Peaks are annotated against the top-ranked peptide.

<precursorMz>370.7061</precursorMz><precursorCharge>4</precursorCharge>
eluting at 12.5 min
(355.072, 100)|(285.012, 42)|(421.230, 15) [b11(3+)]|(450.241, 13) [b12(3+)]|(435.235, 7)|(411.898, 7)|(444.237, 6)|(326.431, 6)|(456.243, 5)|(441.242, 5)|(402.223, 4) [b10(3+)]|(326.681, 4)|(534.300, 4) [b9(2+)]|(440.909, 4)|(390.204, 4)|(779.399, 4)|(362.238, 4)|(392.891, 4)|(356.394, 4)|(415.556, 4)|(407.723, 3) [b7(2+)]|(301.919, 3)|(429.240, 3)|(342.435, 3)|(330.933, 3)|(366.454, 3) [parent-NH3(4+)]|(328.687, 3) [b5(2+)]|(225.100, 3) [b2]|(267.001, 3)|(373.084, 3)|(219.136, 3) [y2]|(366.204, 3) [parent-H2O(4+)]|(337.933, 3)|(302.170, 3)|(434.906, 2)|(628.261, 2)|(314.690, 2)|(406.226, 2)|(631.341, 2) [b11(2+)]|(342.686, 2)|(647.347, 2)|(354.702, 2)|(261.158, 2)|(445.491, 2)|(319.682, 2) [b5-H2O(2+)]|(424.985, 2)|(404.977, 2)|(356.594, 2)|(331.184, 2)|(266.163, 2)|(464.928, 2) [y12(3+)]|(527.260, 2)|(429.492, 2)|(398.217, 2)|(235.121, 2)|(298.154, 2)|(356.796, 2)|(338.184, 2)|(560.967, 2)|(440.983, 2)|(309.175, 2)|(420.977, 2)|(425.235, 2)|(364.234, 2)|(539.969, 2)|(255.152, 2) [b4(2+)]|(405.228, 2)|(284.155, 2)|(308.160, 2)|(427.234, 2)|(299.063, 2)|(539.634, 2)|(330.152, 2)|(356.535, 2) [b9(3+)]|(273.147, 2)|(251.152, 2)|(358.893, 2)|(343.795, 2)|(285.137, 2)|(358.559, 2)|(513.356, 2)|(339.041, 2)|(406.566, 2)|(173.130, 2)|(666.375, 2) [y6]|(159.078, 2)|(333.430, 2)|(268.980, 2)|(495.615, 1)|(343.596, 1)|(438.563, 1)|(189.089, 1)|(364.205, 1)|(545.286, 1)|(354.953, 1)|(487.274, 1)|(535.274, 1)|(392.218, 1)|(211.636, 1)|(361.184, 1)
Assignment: SHRKFSAPRHGSL
P(correct): 99%
Formula: C64H102N24O17
Mass error: +6.6 ppm
Intensity explained: 16%
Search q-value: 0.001
Protein match: Large ribosomal subunit protein uL3 (RPL3, P39023)
Protein's organism: Homo sapiens
Measured neutral mass: 1478.795 Da
Residues whose order the peaks leave open: R3-K4, S6-A7, P8-R9

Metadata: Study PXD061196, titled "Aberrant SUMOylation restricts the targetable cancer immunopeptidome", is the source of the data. Source species: Homo sapiens. Experimental condition: strain: Karpas-1106P; material: cells (cell line); health: primary mediastinal large B-cell lymphoma; extract: HLA class-I bound peptides (W6/32 immunopurification). Enzyme field: none; sample not digested. Instrument: Q Exactive (fragmentation by HCD).